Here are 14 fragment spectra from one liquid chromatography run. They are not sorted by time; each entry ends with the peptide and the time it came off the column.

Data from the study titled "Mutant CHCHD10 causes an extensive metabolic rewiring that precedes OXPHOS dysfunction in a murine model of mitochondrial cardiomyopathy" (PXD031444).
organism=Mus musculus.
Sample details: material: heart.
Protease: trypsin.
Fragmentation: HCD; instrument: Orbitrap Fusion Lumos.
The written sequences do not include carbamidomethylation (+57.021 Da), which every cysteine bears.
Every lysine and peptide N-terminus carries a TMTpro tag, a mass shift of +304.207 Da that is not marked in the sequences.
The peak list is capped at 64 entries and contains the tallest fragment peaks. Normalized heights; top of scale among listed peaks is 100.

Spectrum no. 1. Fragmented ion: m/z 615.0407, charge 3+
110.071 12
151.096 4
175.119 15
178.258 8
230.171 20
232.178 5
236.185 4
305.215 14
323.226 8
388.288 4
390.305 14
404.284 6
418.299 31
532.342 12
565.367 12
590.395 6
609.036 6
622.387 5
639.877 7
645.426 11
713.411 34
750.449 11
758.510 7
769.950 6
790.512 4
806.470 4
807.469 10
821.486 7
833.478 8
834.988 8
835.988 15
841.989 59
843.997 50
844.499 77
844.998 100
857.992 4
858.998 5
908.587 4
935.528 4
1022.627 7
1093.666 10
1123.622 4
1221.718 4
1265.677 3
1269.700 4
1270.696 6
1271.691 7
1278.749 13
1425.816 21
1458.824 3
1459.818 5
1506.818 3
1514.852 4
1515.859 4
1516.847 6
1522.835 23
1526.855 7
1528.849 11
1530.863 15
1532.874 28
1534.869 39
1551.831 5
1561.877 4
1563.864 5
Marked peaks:
mz,ion
175.12,y1 +R
908.59,y5
1022.63,y6 +N
1093.67,y7 +A
1221.72,y8 +Q
1278.75,y9 +G
639.88,y9 2+
1425.82,y10 +F
713.41,y10 2+
418.30,b1 +I
565.37,b2 +F
622.39,b3 +G
750.45,b4 +Q
821.49,b5 +A
935.53,b6 +N
590.40,y2-NH3
790.51,y4-NH3
390.31,a1
609.04,precursor-H2O 3+
305.22,tag ion
Candidates:
* IFGQANTSLKR | 0.99
tR = 48.2 min

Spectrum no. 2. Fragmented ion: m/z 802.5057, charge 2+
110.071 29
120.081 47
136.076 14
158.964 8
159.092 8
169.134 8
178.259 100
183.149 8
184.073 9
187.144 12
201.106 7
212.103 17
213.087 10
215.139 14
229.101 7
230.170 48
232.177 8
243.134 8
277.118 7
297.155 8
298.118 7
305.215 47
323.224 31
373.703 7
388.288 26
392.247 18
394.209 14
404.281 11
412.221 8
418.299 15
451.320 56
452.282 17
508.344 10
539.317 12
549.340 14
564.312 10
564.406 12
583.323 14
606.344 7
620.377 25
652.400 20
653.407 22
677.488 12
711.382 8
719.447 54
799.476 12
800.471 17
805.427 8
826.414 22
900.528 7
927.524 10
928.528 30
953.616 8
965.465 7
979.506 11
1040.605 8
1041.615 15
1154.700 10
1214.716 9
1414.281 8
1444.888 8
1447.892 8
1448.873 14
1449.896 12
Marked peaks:
mz,ion
451.32,y1 +K
564.41,y2 +L
677.49,y3 +L
392.25,b1 +S
539.32,b2 +F
652.40,b3 +L
799.48,b4 +F
927.52,b5 +Q
1040.61,b6 +L
120.08,Imm-F
305.22,tag ion
Candidates:
* SFLFQLLK | 0.99
tR = 108.7 min

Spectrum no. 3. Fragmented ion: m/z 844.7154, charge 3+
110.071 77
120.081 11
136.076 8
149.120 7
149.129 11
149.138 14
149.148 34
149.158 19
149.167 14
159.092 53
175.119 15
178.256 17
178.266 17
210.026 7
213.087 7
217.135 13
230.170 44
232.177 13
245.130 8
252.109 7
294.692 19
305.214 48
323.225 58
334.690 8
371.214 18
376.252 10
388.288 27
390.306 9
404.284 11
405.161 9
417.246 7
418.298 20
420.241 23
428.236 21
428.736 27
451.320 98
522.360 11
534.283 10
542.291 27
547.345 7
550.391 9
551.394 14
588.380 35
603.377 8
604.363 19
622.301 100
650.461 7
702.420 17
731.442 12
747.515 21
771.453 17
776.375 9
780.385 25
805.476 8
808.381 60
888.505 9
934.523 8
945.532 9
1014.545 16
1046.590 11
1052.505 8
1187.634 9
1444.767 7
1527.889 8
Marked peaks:
mz,ion
451.32,y1 +K
588.38,y2 +H
294.69,y2 2+
702.42,y3 +N
888.51,y4 +W
420.24,b1 +D
622.30,b3 +SD
808.38,b4 +W
1052.51,b6 +PF
780.39,a4
405.16,int PFC
110.07,Imm-H
120.08,Imm-F
159.09,Imm-W
305.21,tag ion
Candidates:
* DSDWPFCSDDDWNHK | 0.99
tR = 66.8 min

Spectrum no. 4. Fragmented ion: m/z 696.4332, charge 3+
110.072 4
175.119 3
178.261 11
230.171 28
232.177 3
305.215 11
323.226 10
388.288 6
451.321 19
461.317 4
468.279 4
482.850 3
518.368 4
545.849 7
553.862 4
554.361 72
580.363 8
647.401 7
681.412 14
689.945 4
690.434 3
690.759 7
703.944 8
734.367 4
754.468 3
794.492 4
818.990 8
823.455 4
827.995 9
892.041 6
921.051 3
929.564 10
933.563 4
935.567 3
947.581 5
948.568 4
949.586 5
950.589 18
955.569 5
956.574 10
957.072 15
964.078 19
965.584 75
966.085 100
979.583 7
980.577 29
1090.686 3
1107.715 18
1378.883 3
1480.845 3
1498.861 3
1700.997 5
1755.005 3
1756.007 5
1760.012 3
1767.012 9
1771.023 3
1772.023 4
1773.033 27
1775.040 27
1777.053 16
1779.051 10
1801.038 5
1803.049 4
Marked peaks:
mz,ion
451.32,y1 +K
580.36,y2 +E
681.41,y3 +T
794.49,y4 +L
980.58,y5 +W
461.32,b1 +R
1107.72,b4 +KVD
554.36,b4 2+
647.40,b5 2+ +W
703.94,b6 2+ +L
754.47,b7 2+ +T
818.99,b8 2+ +E
1090.69,b4-NH3
545.85,b4-NH3 2+
690.43,precursor-H2O 3+
690.76,precursor-NH3 3+
305.22,tag ion
Candidates:
* RKVDWLTEK | 0.99
tR = 49.0 min

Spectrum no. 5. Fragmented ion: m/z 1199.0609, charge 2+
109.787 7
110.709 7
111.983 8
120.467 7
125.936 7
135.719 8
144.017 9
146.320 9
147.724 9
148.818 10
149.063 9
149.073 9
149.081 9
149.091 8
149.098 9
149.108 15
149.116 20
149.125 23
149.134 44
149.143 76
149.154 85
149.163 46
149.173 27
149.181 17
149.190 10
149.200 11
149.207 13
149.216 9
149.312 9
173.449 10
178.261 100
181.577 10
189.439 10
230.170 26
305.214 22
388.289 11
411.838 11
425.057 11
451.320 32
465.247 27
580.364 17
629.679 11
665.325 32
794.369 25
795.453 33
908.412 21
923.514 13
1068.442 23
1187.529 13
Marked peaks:
mz,ion
451.32,y1 +K
580.36,y2 +E
795.45,y4 +SQ
923.51,y5 +Q
465.25,b1 +C
665.33,b3 +AE
794.37,b4 +E
908.41,b5 +N
1068.44,b6 +C
305.21,tag ion
Candidates:
* CAEENCFMQQSQEK | 0.99
tR = 42.0 min

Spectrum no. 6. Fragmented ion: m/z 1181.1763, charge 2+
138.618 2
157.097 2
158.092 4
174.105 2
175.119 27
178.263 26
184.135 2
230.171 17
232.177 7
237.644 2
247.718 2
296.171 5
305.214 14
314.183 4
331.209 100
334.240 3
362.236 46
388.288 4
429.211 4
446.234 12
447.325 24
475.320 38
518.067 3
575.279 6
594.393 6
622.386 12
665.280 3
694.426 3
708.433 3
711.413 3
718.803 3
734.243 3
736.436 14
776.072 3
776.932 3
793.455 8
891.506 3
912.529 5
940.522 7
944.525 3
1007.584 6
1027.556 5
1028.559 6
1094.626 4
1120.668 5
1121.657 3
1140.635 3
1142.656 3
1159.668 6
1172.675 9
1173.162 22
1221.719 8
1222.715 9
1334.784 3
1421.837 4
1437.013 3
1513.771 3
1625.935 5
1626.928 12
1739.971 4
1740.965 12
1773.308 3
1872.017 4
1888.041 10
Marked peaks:
mz,ion
175.12,y1 +R
331.21,y3 +GV
446.23,y4 +D
575.28,y5 +E
1007.58,y6 +K
1120.67,y7 +L
1221.72,y8 +T
1334.78,y9 +I
1421.84,y10 +S
711.41,y10 2+
1625.94,y12 +GF
1739.97,y13 +N
362.24,b1 +G
475.32,b2 +I
622.39,b3 +F
736.44,b4 +N
793.46,b5 +G
940.52,b6 +F
1027.56,b7 +S
1140.64,b8 +I
158.09,y1-NH3
314.18,y3-NH3
429.21,y4-NH3
334.24,a1
447.33,a2
594.39,a3
708.43,a4
912.53,a6
1172.68,precursor-NH3 2+
157.10,int GV
305.21,tag ion
1028.56,b7 isotope
1222.72,y8 isotope
Candidates:
* GIFNGFSITLKEDGVR | 0.99
tR = 84.2 min

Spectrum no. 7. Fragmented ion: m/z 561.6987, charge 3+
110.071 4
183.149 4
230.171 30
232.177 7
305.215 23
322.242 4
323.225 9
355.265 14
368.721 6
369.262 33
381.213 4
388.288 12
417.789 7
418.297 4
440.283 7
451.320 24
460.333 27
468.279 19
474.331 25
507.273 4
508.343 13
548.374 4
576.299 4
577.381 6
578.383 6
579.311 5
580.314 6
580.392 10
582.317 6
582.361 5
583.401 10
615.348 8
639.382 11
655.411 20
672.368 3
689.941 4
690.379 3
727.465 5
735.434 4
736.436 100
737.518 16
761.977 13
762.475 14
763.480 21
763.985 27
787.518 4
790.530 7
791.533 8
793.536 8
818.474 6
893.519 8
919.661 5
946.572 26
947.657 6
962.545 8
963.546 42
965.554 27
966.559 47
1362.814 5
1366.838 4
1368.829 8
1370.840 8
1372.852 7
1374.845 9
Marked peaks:
mz,ion
451.32,y1 +K
582.36,y2 +M
639.38,y3 +G
736.44,y4 +P
368.72,y4 2+
946.57,y6 +PI
737.52,b1 +K
369.26,b1 2+
417.79,b2 2+ +P
947.66,b3 +I
474.33,b3 2+
919.66,a3
305.22,tag ion
Candidates:
* KPIPGMK | 0.99
tR = 42.6 min

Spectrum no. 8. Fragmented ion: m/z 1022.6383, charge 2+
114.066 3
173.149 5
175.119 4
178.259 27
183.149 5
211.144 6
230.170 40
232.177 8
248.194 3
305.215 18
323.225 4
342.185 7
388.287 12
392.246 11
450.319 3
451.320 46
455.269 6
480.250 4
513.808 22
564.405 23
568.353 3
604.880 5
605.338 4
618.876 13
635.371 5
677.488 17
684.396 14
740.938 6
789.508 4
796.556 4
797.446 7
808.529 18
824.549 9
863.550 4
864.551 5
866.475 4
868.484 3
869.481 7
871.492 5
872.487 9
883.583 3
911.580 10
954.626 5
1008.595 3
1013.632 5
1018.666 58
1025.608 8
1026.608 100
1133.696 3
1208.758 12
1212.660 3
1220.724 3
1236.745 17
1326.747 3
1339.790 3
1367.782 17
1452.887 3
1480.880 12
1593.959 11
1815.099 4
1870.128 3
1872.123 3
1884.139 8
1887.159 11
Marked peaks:
mz,ion
451.32,y1 +K
564.41,y2 +L
677.49,y3 +L
808.53,y4 +M
1018.67,y6 +PI
1133.70,y7 +D
1220.72,y8 +S
392.25,b1 +S
824.55,b2 +K
911.58,b3 +S
1026.61,b4 +D
1236.75,b6 +PI
618.88,b6 2+
1367.78,b7 +M
684.40,b7 2+
1480.88,b8 +L
740.94,b8 2+
1593.96,b9 +L
1008.60,b4-H2O
796.56,a2
883.58,a3
1208.76,a6
1339.79,a7
1013.63,precursor-H2O 2+
183.15,int PI-CO
211.14,int PI
342.19,int PIM
455.27,int PIML
568.35,int PIMLL
635.37,int KSD
305.22,tag ion
Candidates:
* SKSDPIMLLK | 0.99
tR = 67.8 min

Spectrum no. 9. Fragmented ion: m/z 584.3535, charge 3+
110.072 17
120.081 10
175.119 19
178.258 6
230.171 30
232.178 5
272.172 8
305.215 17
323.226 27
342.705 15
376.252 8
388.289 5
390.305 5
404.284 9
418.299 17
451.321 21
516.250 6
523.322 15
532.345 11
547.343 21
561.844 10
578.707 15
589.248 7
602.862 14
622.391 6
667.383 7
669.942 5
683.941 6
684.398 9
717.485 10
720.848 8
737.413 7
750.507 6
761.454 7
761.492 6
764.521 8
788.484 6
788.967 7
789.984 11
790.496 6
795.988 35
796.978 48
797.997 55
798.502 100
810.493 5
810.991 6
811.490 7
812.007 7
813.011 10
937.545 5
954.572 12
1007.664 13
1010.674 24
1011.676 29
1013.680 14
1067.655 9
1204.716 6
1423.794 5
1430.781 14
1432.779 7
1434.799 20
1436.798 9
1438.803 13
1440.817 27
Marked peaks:
mz,ion
175.12,y1 +R
954.57,y5
1067.66,y6 +L
1204.72,y7 +H
602.86,y7 2+
667.38,y8 2+ +E
418.30,b1 +L
547.34,b2 +E
684.40,b3 +H
342.71,b3 2+
788.97,b8 2+
937.55,y5-NH3
390.31,a1
110.07,Imm-H
120.08,Imm-F
305.22,tag ion
Candidates:
* LEHLAEKFR | 0.99
tR = 56.2 min

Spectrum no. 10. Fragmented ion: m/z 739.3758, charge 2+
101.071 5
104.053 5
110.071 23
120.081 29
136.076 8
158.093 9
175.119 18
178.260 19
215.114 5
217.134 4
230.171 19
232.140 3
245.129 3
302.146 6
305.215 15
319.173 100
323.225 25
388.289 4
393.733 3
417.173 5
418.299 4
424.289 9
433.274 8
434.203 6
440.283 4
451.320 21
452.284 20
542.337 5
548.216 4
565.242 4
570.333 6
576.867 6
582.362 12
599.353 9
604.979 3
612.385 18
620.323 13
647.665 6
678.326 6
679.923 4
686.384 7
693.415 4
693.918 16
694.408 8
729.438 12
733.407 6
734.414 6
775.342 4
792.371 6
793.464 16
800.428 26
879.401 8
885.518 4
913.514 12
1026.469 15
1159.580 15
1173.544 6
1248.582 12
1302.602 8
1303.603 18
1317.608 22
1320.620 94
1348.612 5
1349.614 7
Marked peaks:
mz,ion
175.12,y1 +R
232.14,y2 +G
319.17,y3 +S
434.20,y4 +D
565.24,y5 +M
678.33,y6 +L
792.37,y7 +N
879.40,y8 +S
1026.47,y9 +F
452.28,b1 +F
599.35,b2 +F
686.38,b3 +S
800.43,b4 +N
913.51,b5 +L
1159.58,b7 +MD
158.09,y1-NH3
215.11,y2-NH3
302.15,y3-NH3
417.17,y4-NH3
548.22,y5-NH3
775.34,y7-NH3
424.29,a1
885.52,a5
104.05,Imm-M
120.08,Imm-F
305.22,tag ion
Candidates:
* FFSNLMDSGR | 0.99
tR = 76.9 min

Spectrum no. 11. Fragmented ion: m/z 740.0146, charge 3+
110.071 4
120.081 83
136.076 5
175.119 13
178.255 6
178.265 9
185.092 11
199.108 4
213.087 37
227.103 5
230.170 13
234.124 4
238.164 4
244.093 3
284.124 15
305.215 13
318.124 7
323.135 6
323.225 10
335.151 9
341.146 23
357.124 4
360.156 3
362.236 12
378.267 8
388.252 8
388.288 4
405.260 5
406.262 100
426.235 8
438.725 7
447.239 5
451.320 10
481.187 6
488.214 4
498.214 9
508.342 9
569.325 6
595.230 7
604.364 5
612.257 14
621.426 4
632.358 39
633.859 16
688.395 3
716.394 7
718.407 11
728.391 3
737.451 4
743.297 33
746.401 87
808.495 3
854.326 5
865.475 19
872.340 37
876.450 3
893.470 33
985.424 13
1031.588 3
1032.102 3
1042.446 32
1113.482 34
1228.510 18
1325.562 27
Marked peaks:
mz,ion
175.12,y1 +R
335.15,y2 +C
498.21,y3 +Y
612.26,y4 +N
743.30,y5 +M
872.34,y6 +E
985.42,y7 +L
1042.45,y8 +G
1113.48,y9 +A
1228.51,y10 +D
1325.56,y11 +P
406.26,b1 +T
632.36,b3 +PE
746.40,b4 +N
893.47,b5 +F
318.12,y2-NH3
481.19,y3-NH3
595.23,y4-NH3
854.33,y6-H2O
728.39,b4-H2O
876.45,b5-NH3
378.27,a1
604.36,a3
718.41,a4
865.48,a5
185.09,int PD-CO
199.11,int PE-CO
213.09,int PD
227.10,int PE
244.09,int EN
284.12,int PDA
323.14,int PEN-H2O
341.15,int PEN
360.16,int FPD
488.21,int PENF
120.08,Imm-F
136.08,Imm-Y
305.22,tag ion
Candidates:
* TPENFPDAGLEMNYCR | 0.99
tR = 61.3 min

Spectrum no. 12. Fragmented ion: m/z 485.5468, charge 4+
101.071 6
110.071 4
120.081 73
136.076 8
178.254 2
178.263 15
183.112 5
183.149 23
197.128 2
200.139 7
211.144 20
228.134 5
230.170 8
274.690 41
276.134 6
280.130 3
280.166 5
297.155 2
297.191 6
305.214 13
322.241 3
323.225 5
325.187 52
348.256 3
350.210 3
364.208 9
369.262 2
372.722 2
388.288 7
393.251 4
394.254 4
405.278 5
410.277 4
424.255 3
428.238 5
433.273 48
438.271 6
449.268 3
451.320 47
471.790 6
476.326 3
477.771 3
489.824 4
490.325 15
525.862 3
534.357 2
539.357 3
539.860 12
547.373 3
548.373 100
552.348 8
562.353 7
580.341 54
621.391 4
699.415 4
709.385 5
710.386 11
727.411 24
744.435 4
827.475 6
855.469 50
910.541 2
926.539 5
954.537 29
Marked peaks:
mz,ion
451.32,y1 +K
548.37,y2 +P
274.69,y2 2+
433.27,b1 +Q
580.34,b2 +F
727.41,b3 +F
855.47,b4 +Q
954.54,b5 +V
710.39,b3-NH3
405.28,a1
552.35,a2
699.42,a3
827.48,a4
926.54,a5
183.15,int PL-CO
197.13,int VP
200.14,int QV-CO
211.14,int PL
228.13,int QV
276.13,int FQ
325.19,int QVP
424.26,int VPLN
438.27,int QVPL
101.07,Imm-Q
120.08,Imm-F
305.21,tag ion
Candidates:
* QFFQVPLNIPK | 0.99
tR = 93.0 min

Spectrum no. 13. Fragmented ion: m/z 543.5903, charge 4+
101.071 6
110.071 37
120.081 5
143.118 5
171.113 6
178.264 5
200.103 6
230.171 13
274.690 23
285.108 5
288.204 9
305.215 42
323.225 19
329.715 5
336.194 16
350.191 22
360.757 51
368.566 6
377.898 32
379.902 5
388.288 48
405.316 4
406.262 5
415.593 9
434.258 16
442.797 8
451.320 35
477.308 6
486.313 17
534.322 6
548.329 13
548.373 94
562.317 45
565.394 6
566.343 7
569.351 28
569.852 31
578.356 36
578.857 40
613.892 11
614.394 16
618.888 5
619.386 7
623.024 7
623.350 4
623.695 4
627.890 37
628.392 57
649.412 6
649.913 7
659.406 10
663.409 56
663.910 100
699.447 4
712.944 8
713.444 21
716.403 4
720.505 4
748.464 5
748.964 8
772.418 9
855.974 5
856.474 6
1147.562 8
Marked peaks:
mz,ion
451.32,y1 +K
548.37,y2 +P
274.69,y2 2+
442.80,b2 2+ +FK
486.31,b3 2+ +S
578.36,b5 2+ +PS
627.89,b6 2+ +V
663.41,b7 2+ +A
712.94,b8 2+ +V
748.46,b9 2+ +A
659.41,y3-NH3
477.31,b3-H2O 2+
569.35,b5-H2O 2+
618.89,b6-H2O 2+
101.07,Imm-Q
120.08,Imm-F
305.22,tag ion
569.85,b5-H2O 2+ isotope
578.86,b5 2+ isotope
619.39,b6-H2O 2+ isotope
748.96,b9 2+ isotope
Candidates:
* FKSPSVAVAQPK | 0.99
tR = 48.7 min

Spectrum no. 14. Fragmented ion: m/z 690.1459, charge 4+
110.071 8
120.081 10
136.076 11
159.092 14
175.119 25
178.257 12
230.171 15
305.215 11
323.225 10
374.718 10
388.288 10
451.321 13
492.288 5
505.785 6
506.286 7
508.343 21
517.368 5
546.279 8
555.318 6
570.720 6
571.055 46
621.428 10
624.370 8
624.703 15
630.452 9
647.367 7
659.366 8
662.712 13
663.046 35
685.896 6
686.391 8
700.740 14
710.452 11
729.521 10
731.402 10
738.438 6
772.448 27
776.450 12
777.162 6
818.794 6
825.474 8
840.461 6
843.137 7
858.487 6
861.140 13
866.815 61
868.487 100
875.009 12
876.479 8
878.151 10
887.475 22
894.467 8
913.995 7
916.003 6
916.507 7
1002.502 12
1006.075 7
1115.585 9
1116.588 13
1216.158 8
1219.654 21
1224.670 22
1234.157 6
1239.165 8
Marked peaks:
mz,ion
175.12,y1 +R
546.28,y4 +NWA
659.37,y5 +I
772.45,y6 +L
887.48,y7 +D
1002.50,y8 +D
1115.59,y9 +L
374.72,b4 2+
505.79,b6 2+ +YV
555.32,b7 2+ +V
624.37,b11 3+
662.71,b12 3+ +D
731.40,b4-NH3
894.47,b5-NH3
776.45,int KLDD
136.08,Imm-Y
159.09,Imm-W
305.22,tag ion
506.29,b6 2+ isotope
624.70,b11 3+ isotope
1116.59,y9 isotope
Candidates:
* SRAEYVVTKLDDLINWAR | 0.99
tR = 104.0 min